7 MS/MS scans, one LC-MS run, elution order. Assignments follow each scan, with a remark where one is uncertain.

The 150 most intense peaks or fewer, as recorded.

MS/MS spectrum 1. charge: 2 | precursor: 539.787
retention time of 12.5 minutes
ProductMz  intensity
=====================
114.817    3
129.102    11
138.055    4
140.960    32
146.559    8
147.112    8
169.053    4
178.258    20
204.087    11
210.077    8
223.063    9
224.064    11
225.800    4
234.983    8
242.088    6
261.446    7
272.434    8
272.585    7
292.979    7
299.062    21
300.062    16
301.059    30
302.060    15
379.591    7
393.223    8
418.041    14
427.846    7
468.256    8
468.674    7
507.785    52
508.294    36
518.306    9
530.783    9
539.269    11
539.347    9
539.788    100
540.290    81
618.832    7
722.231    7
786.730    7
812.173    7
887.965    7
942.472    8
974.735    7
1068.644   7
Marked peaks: none
Proposed peptide: unassigned

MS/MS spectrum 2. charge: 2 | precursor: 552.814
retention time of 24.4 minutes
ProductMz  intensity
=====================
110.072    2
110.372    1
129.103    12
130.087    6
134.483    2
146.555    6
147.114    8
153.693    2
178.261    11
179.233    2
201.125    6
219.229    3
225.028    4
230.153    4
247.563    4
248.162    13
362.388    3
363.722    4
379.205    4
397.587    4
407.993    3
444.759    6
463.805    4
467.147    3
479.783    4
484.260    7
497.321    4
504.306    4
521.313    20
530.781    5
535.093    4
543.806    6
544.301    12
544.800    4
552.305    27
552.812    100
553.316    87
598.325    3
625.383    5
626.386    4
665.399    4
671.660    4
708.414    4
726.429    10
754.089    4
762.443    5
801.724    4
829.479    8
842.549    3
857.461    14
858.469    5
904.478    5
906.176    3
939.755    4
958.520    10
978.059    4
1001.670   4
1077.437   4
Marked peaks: 147.11: y1 +K | 248.16: y2 +T | 379.21: y3 +M | 497.32: b4 | 625.38: b5 +Q | 726.43: b6 +T | 363.72: b6 2+ | 857.46: b7 +M | 958.52: b8 +T | 129.10: y1-H2O | 130.09: y1-NH3 | 230.15: y2-H2O | 708.41: b6-H2O | 829.48: a7 | 543.81: p-H2O 2+ | 544.30: p-NH3 2+ | 544.80: p-NH3 2+ iso1 | 626.39: b5 iso1 | 858.47: b7 iso1
Proposed peptide: RVLQQTMTK
Est. probability: 95%
Runners-up: nothing close
Chemical formula: C46H85N15O14S
Calculated mass: 1103.6121 Da

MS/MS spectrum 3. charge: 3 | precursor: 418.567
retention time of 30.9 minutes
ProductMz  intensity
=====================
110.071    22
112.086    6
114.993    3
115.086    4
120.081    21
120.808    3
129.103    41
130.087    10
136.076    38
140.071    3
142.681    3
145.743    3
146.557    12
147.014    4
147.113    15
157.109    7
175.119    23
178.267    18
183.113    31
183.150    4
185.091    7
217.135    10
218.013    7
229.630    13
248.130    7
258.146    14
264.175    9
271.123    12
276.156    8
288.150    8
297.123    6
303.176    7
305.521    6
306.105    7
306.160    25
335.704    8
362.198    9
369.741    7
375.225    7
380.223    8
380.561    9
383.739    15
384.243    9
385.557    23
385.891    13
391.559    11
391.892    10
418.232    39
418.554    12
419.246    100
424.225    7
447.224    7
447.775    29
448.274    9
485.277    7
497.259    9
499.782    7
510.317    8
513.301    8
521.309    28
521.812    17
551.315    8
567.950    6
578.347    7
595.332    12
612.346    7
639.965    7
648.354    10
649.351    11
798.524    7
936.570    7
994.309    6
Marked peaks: none
Proposed peptide: not identified

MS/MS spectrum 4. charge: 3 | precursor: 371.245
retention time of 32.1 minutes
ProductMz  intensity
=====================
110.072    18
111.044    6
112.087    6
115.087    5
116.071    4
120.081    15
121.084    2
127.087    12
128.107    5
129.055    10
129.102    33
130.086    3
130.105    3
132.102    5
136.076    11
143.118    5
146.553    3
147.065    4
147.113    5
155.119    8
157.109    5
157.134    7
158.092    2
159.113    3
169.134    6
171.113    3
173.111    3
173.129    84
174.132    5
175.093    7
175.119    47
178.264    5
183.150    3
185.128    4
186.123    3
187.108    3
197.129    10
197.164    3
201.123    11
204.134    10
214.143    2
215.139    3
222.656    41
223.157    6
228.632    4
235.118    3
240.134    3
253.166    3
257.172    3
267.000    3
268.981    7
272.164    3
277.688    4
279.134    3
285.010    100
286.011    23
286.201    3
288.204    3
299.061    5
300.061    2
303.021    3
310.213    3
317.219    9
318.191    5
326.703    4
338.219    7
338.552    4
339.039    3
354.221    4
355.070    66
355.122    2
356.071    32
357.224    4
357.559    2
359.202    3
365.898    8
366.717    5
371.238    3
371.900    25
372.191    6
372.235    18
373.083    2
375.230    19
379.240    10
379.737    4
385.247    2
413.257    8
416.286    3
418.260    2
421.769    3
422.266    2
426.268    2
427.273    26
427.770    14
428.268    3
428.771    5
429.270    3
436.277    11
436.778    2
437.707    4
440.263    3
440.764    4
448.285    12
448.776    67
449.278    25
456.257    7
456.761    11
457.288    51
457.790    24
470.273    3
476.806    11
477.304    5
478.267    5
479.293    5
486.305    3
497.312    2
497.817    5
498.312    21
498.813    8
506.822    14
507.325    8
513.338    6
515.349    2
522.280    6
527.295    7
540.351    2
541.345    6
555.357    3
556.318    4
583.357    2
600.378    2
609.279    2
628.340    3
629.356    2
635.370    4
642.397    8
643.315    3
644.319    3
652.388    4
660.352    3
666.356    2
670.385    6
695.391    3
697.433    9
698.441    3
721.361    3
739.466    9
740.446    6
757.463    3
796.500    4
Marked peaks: none
Proposed peptide: none found

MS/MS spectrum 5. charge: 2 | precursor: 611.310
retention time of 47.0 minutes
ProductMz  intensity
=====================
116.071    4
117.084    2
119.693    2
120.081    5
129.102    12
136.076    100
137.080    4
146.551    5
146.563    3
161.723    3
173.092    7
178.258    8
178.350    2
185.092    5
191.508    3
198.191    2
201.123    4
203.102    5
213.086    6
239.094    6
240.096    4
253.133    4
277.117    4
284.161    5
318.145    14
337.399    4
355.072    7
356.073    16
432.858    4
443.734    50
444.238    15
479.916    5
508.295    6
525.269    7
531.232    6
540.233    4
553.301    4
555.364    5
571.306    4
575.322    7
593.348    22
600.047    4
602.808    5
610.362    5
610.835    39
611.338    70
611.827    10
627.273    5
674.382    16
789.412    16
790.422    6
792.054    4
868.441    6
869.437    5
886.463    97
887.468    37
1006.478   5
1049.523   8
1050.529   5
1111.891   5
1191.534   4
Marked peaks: 674.38: y6 | 789.41: y7 +D | 886.46: y8 +P | 443.73: y8 2+ | 1049.52: y9 +Y | 525.27: y9 2+ | 173.09: b2 +AT | 129.10: y1-H2O | 318.15: b3-H2O | 185.09: int(PD-CO) | 201.12: int(SI) | 213.09: int(PD) | 627.27: int(PDVNNS) | 136.08: imm Y | 137.08: imm Y iso1 | 444.24: y8 2+ iso1 | 790.42: y7 iso1 | 887.47: y8 iso1 | 1050.53: y9 iso1
Proposed peptide: ATYPDVNNSIK
Est. probability: 98%
Runners-up: nothing close
Chemical formula: C53H84N14O19
Calculated mass: 1220.6037 Da

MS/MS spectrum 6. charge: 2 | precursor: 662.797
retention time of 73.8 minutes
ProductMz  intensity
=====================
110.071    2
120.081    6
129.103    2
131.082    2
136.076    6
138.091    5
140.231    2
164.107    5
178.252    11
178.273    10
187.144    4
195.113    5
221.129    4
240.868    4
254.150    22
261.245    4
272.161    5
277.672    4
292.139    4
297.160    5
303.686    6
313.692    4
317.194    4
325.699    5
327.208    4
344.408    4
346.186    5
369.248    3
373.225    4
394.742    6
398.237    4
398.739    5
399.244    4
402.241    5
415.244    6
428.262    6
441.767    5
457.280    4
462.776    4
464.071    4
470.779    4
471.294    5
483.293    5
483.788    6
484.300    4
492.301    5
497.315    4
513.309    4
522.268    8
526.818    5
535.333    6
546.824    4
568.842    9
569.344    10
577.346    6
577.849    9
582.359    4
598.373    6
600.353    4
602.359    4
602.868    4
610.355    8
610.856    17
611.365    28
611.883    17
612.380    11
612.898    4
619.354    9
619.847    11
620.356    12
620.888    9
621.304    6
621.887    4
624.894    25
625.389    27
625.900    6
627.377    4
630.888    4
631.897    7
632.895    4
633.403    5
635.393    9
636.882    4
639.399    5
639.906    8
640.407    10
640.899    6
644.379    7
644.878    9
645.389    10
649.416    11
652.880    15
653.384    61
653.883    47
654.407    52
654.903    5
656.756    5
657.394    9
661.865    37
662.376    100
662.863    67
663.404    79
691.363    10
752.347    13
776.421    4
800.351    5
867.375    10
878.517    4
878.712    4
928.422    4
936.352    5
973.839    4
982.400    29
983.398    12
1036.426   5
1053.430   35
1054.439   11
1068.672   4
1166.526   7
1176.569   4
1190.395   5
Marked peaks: 621.30: y5 | 752.35: y6 +M | 867.38: y7 +D | 982.40: y8 +D | 1053.43: y9 +A | 1166.53: y10 +L | 272.16: b3 +GTL | 1036.43: y9-NH3 | 254.15: b3-H2O | 131.08: a2 | 983.40: y8 iso1 | 1054.44: y9 iso1
Proposed peptide: GTLADDMMRTDV
Est. probability: 99%
Runners-up: nothing close
Chemical formula: C52H89N15O21S2
Calculated mass: 1323.5799 Da

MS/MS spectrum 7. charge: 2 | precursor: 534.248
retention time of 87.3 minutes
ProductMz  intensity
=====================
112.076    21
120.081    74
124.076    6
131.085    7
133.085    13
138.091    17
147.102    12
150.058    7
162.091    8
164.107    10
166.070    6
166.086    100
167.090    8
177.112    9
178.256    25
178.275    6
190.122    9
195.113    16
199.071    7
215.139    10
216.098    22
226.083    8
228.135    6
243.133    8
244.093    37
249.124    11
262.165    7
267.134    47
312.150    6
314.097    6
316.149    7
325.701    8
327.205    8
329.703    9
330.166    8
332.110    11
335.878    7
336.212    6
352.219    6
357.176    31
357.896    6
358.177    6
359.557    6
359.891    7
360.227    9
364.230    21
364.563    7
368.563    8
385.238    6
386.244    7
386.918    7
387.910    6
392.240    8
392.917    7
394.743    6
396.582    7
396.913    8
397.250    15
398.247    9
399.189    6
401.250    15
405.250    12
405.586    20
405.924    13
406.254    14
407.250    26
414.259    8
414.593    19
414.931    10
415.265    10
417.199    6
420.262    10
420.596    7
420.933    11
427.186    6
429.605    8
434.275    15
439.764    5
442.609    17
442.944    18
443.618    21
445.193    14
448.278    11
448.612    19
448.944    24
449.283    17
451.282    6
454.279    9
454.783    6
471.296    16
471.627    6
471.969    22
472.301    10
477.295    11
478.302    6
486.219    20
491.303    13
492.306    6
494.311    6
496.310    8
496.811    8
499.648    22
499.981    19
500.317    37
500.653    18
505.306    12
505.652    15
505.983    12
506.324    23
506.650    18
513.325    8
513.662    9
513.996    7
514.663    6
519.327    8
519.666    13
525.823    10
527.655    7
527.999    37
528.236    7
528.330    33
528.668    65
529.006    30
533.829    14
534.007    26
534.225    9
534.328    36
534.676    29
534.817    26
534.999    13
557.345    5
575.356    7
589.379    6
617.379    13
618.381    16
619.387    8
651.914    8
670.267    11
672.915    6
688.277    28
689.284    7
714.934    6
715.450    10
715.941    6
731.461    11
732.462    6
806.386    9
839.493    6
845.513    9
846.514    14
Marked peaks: 166.09: y1 +F | 267.13: y2 +T | 244.09: b2 +NE | 357.18: b3 +L | 486.22: b4 +E | 688.28: b6 +SD | 249.12: y2-H2O | 806.39: y7-H2O | 226.08: b2-H2O | 670.27: b6-H2O | 216.10: a2 | 314.10: int(ESD-H2O) | 316.15: int(SDL) | 330.17: int(LES) | 332.11: int(ESD) | 417.20: int(SDLT) | 445.19: int(LESD) | 120.08: imm F | 167.09: y1 iso1 | 358.18: b3 iso1 | 689.28: b6 iso1
Proposed peptide: NELESDLTF
Est. probability: 95%
Runners-up: nothing close
Chemical formula: C46H70N10O19
Calculated mass: 1066.4819 Da

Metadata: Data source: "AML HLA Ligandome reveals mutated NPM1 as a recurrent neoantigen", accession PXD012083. Sample origin: Homo sapiens. Recorded for this sample: clinical group: acute myeloid leukemia; extract: HLA-bound peptides (immunoprecipitation). The samples were not digested with a protease. The spectra were recorded with HCD fragmentation.